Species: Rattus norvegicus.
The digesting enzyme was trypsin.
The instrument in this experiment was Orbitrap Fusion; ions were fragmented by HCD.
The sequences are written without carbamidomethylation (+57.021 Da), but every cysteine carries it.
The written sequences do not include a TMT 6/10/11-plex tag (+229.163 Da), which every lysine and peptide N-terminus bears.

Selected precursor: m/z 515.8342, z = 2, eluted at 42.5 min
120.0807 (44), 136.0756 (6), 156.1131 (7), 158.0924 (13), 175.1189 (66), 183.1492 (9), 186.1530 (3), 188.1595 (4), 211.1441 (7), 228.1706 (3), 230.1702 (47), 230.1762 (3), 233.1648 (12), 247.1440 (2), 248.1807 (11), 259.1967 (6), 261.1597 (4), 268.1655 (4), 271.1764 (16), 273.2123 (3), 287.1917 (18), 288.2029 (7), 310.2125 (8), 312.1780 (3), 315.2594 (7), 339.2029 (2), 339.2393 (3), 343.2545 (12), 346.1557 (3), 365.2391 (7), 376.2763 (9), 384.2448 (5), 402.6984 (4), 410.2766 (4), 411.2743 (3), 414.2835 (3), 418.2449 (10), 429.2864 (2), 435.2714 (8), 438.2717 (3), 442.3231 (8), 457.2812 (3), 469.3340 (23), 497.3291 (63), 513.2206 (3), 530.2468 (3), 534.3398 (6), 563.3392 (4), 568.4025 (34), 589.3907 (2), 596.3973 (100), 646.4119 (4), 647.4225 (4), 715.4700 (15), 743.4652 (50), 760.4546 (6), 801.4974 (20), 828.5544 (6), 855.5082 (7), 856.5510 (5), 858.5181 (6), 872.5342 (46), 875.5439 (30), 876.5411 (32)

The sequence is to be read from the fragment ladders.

The precursor, m/z 515.8342 with charge state 2+, has neutral mass 1029.654 Da.

y-ion series, C-terminus onward, starting at 19.018 (water plus a proton):
y1 175.1189: +156.1011 = R
y2 288.2029: +113.0840 = L/I
y3 435.2714: +147.0685 = F
y4 534.3398: +99.0684 = V
y5 647.4225: +113.0827 = L/I
The whole peptide (MH+) lies 383.24 above the last y ion, matching a gap that could be G + P, after taking off the terminal +229.16

b series, read from the N-terminus, starting from a proton (1.007):
b1 287.1917: +286.1844 = G with the terminal +229.16
b2 384.2448: +97.0531 = P
b3 497.3291: +113.0843 = L/I
b4 596.3973: +99.0682 = V
b5 743.4652: +147.0679 = F
b6 856.5510: +113.0858 = L/I
How far from the last b ion to MH+ minus water? 156.10 = R

The sequence assigned to this spectrum is GPLVFLR, and its computed mass is 1029.654 Da. These steps cannot tell L from I.

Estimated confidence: 99%
Peak annotations:
m/z 120.0807: imm. F
m/z 158.0924: y1-NH3
m/z 175.1189: y1
m/z 183.1492: internal PL-CO
m/z 211.1441: internal PL
m/z 230.1702: whole tag
m/z 233.1648: internal FL-CO
m/z 247.1440: internal VF
m/z 259.1967: a1
m/z 261.1597: internal FL
m/z 271.1764: y2-NH3
m/z 287.1917: b1
m/z 288.2029: y2
m/z 310.2125: internal PLV
m/z 384.2448: b2
m/z 418.2449: y3-NH3
m/z 435.2714: y3
m/z 457.2812: internal PLVF
m/z 469.3340: a3
m/z 497.3291: b3
m/z 534.3398: y4
m/z 568.4025: a4
m/z 596.3973: b4
m/z 647.4225: y5
m/z 715.4700: a5
m/z 743.4652: b5
m/z 828.5544: a6
m/z 856.5510: b6